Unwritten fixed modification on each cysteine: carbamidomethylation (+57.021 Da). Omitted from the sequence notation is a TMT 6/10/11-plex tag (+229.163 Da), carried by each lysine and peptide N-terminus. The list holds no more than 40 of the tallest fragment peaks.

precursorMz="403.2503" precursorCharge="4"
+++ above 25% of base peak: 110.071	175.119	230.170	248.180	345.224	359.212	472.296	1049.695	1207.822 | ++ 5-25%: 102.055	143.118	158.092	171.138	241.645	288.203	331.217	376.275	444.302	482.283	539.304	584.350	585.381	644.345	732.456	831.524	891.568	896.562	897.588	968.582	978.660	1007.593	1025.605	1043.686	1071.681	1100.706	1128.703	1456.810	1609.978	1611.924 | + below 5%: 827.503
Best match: ELIEKGHGIR
Probability correct: 0.99
Mods: only the fixed ones
Chemical formula: C66[13C]8H126N18[15N]2O19
Monoisotopic mass: 1608.9717 Da
Precursor mass error: +0.2 ppm
Matched intensity: 58%
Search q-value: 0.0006
Protein's organism: Homo sapiens
Fragment assignments: immonium E 102.055, immonium H 110.071, y(1)-NH3 158.092, y(1) 175.119, tag ion 230.170, y(4)²⁺ 241.645, y(2) 288.203, a(1) 331.217, y(3) 345.224, b(1) 359.212, a(2) 444.302, b(2) 472.296, y(4) 482.283, y(5) 539.304, b(3) 585.381, y(6) 896.562, y(7)-H2O 1007.593, y(7) 1025.605, a(5) 1043.686, b(5) 1071.681, a(6) 1100.706, b(6) 1128.703, parent 1609.978

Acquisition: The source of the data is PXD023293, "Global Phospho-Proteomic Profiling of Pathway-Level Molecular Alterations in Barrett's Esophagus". The sample analysed here came from Homo sapiens. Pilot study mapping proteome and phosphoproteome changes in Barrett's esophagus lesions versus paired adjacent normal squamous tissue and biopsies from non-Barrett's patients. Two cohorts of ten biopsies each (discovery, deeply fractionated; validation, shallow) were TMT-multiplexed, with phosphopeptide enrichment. Recorded for this sample: material: esophageal biopsy; multiplexed: Barrett's esophagus, paired adjacent normal and non-Barrett's control biopsies. Digestion protease: trypsin. Instrument used: Q Exactive HF-X. Note that fragments of known charge are reported as if singly charged.